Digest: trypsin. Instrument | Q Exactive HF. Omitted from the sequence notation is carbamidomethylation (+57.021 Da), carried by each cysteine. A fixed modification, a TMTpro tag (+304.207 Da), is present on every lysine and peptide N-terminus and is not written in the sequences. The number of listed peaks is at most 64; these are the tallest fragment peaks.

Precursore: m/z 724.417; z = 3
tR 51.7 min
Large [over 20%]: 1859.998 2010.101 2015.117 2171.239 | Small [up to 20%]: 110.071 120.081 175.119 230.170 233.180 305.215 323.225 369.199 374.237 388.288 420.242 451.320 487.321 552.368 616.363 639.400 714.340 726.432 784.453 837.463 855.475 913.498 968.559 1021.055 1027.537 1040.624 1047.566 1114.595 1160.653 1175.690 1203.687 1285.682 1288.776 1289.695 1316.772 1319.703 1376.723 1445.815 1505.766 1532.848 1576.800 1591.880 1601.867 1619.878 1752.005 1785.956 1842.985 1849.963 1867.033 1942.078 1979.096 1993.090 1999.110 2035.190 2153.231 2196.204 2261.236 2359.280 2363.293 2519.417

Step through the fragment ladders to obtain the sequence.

Precursor neutral mass is 2170.229 Da (m/z 724.417, charge state 3+).

From the C-terminus, the y series, with water plus one proton (19.018) as its origin:
y1 451.320: +432.302 = K(+304.21)
y2 552.368: +101.048 = T
y3 639.400: +87.032 = S
y4 726.432: +87.032 = S
y5 855.475: +129.043 = E
y6 968.559: +113.084 = L/I
y? 1319.703: +351.144 = unidentified residues
y? 1752.005: +432.302 = K(+304.21)
End of the y ladder to MH+: 419.23 = D with the terminal +304.21

The b ladder begins at 1.007 (a proton) and is read from the N-terminus:
b1 420.242: +419.235 = D with the terminal +304.21
b? 1040.624: +620.382 = unidentified residues
b? 1203.687: +163.063 = Y
b? 1316.772: +113.085 = L/I
b? 1445.815: +129.043 = E
b? 1532.848: +87.033 = S
b? 1619.878: +87.030 = S
Remainder from the last b ion to MH+ minus water: 533.35 = a gap that may be K(+304.21) + T (this step gives no order)

Joining the ladders at b 1040.624 and y 1319.703: 188.08 = a gap that may be S + T (this step gives no order)

So far the sequence reads DK(188.08 Da)YLESSTK, with masses in place of the unread parts. I and L are not distinguished.

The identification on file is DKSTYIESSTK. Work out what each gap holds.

The gap of 188.08 is ST, calculated 188.080.
The whole peptide comes to 2170.230 Da, against 2170.229 measured.

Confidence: almost certain
What each peak is: 2171.239 -> p; 1203.687 -> b5; 1445.815 -> b7; 855.475 -> y5; 726.432 -> y4; 1316.772 -> b6; 1175.690 -> a5; 1040.624 -> b4; 451.320 -> y1; 639.400 -> y3; 968.559 -> y6; 1752.005 -> y10; 420.242 -> b1; 552.368 -> y2; 305.215 -> tag ion; 1532.848 -> b8; 1288.776 -> a6; 784.453 -> int. KSTY; 1619.878 -> b9; 1591.880 -> a9; 1114.595 -> y7-NH3; 1601.867 -> b9-H2O; 837.463 -> y5-H2O; 1319.703 -> y9